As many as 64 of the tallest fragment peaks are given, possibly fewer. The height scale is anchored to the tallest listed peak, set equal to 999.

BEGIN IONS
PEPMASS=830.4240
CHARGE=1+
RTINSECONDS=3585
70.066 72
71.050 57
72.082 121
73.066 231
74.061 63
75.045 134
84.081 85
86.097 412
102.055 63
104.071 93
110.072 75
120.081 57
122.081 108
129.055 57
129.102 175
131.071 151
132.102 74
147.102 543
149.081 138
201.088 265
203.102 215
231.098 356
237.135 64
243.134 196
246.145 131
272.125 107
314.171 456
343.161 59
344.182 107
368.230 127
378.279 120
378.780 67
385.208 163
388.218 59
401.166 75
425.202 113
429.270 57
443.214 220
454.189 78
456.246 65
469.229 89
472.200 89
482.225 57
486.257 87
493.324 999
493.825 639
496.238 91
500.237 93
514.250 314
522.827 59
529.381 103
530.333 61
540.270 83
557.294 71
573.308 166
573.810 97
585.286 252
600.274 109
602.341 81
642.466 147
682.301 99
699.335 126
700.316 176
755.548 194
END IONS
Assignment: AELEAANL
ID confidence: 99%
Modifications: none | Formula: C35H59N9O14 | Precursor mass error: -1.7 ppm | Explained intensity: 32% | Bond coverage: 6 of 7 | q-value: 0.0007 | Protein's organism: Homo sapiens | Residues whose order the peaks leave open: A1-E2
Labelled peaks:
86.097 Imm-L/I
102.055 Imm-E
132.102 y1
201.088 b2
246.145 y2
272.125 internal EAA
314.171 b3
385.208 internal LEAA
388.218 y4
425.202 b4-H2O
443.214 b4
486.257 a5
496.238 b5-H2O
500.237 y5-NH3
514.250 b5
557.294 a6
585.286 b6
682.301 b7-NH3
699.335 b7

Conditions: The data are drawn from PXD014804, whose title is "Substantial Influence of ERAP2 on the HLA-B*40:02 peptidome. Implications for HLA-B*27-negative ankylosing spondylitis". Sampled organism(s): Homo sapiens. The sample: strain: HMy2.C1R transfected with HLA-B*40:02; material: B lymphoblastoid cells; extract: HLA class I-bound peptides (W6/32 immunoaffinity, acid elution). The workflow contained no protease digestion step. Instrument and fragmentation method: Q Exactive, HCD.